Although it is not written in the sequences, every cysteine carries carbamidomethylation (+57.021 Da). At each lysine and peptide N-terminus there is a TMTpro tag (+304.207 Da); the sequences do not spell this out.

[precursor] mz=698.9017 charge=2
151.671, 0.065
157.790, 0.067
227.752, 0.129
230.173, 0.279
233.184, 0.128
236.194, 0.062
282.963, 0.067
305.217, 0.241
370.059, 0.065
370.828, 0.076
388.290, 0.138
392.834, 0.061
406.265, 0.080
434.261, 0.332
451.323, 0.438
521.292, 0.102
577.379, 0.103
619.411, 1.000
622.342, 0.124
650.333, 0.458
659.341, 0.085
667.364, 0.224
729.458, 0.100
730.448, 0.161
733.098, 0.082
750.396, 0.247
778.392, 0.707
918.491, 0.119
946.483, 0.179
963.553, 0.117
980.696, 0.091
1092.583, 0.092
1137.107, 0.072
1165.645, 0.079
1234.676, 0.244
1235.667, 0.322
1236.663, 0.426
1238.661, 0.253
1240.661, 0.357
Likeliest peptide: ESEQPAK [85%]; something else [15%]
PTMs: only the fixed ones | Formula: C48[13C]14H103N11[15N]4O20 | Monoisotopic mass: 1395.7855 Da | Explained intensity: 55% | Cleavages seen: 5 of 6 | Protein match: Nuclear pore complex protein Nup153 (NUP153, P49790) | Position in protein: 1162-1168 | Organism: Homo sapiens | Order not fixed by the main ion series: P5-A6
Fragment assignments:
- y_3, 619.411
- b_4, 778.392
- b_3, 650.333
- y_1, 451.323
- b_1, 434.261
- a_4, 750.396
- intact tag, 305.217
- b_6, 946.483
- y_4-NH3, 730.448
- a_3, 622.342
- a_6, 918.491
- y_6, 963.553
- b_2, 521.292
- y_4-H2O, 729.458
- a_1, 406.265

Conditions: Sample organism: Homo sapiens. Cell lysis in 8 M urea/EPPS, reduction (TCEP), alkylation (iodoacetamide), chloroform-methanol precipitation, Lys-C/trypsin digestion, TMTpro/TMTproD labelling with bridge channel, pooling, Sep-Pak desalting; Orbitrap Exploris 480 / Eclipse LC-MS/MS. Experimental condition: material: cells. Digest: trypsin. Peptide fragmentation: HCD.